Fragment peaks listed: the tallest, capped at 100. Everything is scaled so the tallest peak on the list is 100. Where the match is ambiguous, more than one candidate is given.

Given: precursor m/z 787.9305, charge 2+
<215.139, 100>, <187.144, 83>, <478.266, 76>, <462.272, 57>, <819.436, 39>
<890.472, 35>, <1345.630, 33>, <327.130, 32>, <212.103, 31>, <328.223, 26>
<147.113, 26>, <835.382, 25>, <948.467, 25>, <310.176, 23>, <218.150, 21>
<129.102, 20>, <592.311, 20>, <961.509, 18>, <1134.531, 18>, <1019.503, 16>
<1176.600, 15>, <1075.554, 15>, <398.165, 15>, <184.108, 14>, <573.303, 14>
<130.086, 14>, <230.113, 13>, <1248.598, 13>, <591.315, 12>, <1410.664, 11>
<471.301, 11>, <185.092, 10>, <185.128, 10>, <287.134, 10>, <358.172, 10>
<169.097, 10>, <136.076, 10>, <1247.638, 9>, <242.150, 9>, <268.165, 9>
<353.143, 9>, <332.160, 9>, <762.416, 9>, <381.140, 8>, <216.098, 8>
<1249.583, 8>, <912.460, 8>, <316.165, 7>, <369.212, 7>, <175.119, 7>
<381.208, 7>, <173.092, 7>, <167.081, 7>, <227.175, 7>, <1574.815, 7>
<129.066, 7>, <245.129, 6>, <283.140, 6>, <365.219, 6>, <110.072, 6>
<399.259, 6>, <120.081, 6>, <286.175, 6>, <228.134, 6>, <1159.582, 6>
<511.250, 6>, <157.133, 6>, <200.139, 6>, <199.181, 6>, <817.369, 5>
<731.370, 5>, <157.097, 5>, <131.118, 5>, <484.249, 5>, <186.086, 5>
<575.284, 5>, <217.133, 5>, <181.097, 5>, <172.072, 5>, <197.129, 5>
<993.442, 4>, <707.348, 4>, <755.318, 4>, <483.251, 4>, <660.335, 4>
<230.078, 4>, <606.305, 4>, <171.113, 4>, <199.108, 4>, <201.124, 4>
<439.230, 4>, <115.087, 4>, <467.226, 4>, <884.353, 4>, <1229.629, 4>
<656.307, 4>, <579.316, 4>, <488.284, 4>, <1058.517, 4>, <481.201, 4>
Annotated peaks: y1+ +K = 147.113; y2+ +Y = 310.176; y4+ +PA = 478.266; y5+ +N = 592.311; y7+ +GL = 762.416; y8+ +G = 819.436; y9+ +A = 890.472; y10+ +A = 961.509; y11+ +N = 1075.554; y12+ +T = 1176.600; y13+ +A = 1247.638; b2+ +TL = 215.139; b3+ +I = 328.223; b4+ +A = 399.259; y1-H2O+ = 129.102; y1-NH3+ = 130.086; y5-NH3+ = 575.284; y11-NH3+ = 1058.517; y12-NH3+ = 1159.582; y13-H2O+ = 1229.629; b2-H2O+ = 197.129; a2+ = 187.144; int AG = 129.066; int IA-CO = 157.133; int PA = 169.097; int GL = 171.113; int AT = 173.092; int NP-CO = 184.108; int IA = 185.128; int NA = 186.086; int LI-CO = 199.181; int LN-CO = 200.139; int NP = 212.103; int TN = 216.098; int LI = 227.175; int LN = 228.134; int IAT-H2O = 268.165; int NPA = 283.140; int IAT = 286.175; int ATN = 287.134; int PAY = 332.160; int ATNA = 358.172; Imm-Y = 136.076
Candidate: TLIATNAAGGLNPAYK
Confidence: 99%
Mods: none
Mass error: +0.0 ppm
Bond coverage: 12 of 15
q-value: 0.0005
Stretches of unproven order: T1-L2, G10-L11, P13-A14

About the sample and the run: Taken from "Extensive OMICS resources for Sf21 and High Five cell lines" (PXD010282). Species in the dataset: Spodoptera frugiperda and Trichoplusia ni. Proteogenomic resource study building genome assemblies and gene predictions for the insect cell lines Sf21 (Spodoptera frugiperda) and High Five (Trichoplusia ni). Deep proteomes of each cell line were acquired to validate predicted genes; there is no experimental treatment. Recorded for this sample: strain: Sf21; material: cells; extract: tryptic peptides, high pH reversed-phase prefractionated; method: MaxQuant Andromeda peak list, HCD FTMS. Enzyme: trypsin. Fragment m/z values are singly charged equivalents where a charge could be assigned, and as recorded otherwise.